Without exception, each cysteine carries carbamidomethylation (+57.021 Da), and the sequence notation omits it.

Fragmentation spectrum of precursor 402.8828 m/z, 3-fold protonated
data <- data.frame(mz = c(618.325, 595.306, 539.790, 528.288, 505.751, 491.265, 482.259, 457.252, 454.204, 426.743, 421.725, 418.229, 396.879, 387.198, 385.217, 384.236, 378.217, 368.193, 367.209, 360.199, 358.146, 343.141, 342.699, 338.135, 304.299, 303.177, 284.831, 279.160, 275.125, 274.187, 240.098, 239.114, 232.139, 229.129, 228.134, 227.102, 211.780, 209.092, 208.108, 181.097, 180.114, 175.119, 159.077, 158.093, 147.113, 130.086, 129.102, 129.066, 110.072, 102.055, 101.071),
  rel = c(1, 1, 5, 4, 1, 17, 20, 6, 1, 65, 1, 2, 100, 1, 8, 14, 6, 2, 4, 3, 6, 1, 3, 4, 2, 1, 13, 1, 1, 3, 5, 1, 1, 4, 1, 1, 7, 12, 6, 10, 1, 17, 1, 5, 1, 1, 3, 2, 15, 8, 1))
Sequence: QPEPARAPQGR
Match confidence: 0.99
PTMs: none
Elemental formula: C50H83N19O16
Theoretical neutral mass: 1205.6265 Da
Precursor error: +0.0 ppm
Explained intensity: 75%
Bond coverage: 10 of 10
Observed mass: 1205.627 Da
Annotation: y1 at 175.12, y2 at 232.14, y3 at 360.20, y4 at 457.25, y4^2 at 229.13, y5 at 528.29, y6^2 at 342.70, y7^2 at 378.22, y8^2 at 426.74, y8^3 at 284.83, y9^2 at 491.27, y10^2 at 539.79, y1-NH3 at 158.09, y8-NH3^2 at 418.23, y9-H2O^2 at 482.26, b2-H2O at 208.11, b2-NH3 at 209.09, b3-NH3 at 338.14, a1 at 101.07, prec-H2O^3 at 396.88, internal PE at 227.10, imm. E at 102.06

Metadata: organism=Homo sapiens. The sample: strain: U2OS; material: cells; method: Q Exactive HF; fraction: F2. The proteins underwent trypsin digestion. Fragment ions were generated by HCD.